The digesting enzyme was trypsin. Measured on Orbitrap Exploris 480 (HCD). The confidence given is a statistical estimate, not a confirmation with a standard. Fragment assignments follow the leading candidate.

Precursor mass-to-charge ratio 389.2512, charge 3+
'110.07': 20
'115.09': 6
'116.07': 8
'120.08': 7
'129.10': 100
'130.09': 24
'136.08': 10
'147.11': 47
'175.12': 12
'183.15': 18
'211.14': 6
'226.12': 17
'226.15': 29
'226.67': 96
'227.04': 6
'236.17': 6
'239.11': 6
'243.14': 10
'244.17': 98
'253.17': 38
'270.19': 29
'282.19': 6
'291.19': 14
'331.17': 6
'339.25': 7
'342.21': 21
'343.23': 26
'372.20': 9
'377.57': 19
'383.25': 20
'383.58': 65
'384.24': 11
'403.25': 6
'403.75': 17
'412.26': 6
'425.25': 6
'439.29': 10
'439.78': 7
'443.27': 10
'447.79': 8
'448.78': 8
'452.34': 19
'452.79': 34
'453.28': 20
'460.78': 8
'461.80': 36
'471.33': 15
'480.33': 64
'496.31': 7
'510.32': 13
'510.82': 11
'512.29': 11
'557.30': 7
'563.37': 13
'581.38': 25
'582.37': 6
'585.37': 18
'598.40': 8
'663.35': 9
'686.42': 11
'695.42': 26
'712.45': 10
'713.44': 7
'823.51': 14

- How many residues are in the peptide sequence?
  Peptide length = 10 residues.

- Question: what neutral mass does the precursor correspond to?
  1164.732 Da. Working: subtract the proton mass 1.00728 from the m/z, then multiply by 3.

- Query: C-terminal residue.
  K = lysine.

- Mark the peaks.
  147.11 -> y1, 244.17 -> y2, 343.23 -> y3, 471.33 -> y4, 236.17 -> y4(2+), 585.37 -> y5, 686.42 -> y6, 448.78 -> y8(2+), 270.19 -> b2, 480.33 -> b4, 581.38 -> b5, 291.19 -> b5(2+), 695.42 -> b6, 823.51 -> b7, 412.26 -> b7(2+), 461.80 -> b8(2+), 510.32 -> b9(2+), 129.10 -> y1-18, 130.09 -> y1-17, 226.15 -> y2-18, 439.78 -> y8-18(2+), 253.17 -> b2-17, 175.12 -> b3-18(2+), 563.37 -> b5-18, 282.19 -> b5-18(2+), 403.25 -> b7-18(2+), 403.75 -> b7-17(2+), 452.79 -> b8-18(2+), 453.28 -> b8-17(2+), 339.25 -> a3, 452.34 -> a4, 383.25 -> parent-18(3+), 383.58 -> parent-17(3+), 183.15 -> int(PI-28), 211.14 -> int(PI), 243.14 -> int(NK), 342.21 -> int(NKV)

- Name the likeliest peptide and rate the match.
  1) LRPITNKVPK	99%

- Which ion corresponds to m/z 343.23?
  The signal at m/z 343.23 corresponds to y3, namely the last 3 residues (VPK), charge 1+.

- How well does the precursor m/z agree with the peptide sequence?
  The mass error is -2.1 ppm, as the calculated m/z is 389.2520.

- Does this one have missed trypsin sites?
  The enzyme failed to cut after K7, giving a count of 1.